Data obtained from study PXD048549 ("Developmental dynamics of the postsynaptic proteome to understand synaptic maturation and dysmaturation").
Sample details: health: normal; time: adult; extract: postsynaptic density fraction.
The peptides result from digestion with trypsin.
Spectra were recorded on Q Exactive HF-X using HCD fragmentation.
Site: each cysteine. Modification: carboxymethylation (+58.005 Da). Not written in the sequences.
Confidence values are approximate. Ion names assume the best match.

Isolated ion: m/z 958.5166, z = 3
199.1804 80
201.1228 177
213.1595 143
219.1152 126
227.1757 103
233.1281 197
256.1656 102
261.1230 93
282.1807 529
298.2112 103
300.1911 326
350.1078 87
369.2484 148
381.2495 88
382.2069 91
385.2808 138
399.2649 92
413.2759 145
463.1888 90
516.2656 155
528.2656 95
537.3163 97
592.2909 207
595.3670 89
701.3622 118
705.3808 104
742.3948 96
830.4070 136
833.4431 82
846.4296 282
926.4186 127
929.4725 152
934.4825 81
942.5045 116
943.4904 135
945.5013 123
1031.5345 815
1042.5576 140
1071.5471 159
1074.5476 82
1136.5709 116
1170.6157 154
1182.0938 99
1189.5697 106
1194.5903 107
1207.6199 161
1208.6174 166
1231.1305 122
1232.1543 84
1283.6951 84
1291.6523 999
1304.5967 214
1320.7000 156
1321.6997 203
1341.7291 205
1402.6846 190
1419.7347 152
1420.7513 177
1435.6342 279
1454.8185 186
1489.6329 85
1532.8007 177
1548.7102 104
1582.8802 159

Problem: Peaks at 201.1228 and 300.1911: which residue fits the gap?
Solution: It works out to 99.0683, which fits valine (V) (residue mass 99.0684).

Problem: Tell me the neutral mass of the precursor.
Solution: That works out to 2872.528 Da: (m/z − 1.00728) × 3.

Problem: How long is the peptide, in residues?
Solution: 25 residues in total.

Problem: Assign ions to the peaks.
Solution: b2 201.1228, internal VI 213.1595, internal PY-CO 233.1281, internal PY 261.1230, b3-H2O 282.1807, b3 300.1911, a4 385.2808, b4 413.2759, y9 2+ 516.2656, y5 592.2909, y12-H2O 2+ 701.3622, y6 705.3808, y7 833.4431, y8 934.4825, y9 1031.5345, y10 1194.5903, y21 2+ 1231.1305, y11 1291.6523, b12 1341.7291, y12-NH3 1402.6846, b13 1454.8185, y13 1532.8007, b14 1582.8802

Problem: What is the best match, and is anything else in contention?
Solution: ISVIVETVYTHVLQPYPTQITQSEK [confident, 99%]

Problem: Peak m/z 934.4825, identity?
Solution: The m/z 934.4825 peak is y8, meaning the last 8 residues (TQITQSEK), charge 1+.

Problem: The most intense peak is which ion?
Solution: The peak at m/z 1291.6523 is y11: the last 11 residues (PYPTQITQSEK), charge 1+.

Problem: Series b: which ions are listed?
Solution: b2, b3, b4, b12, b13 and b14.

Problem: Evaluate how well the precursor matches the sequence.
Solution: Calculated m/z: 958.5147; error: +2.0 ppm.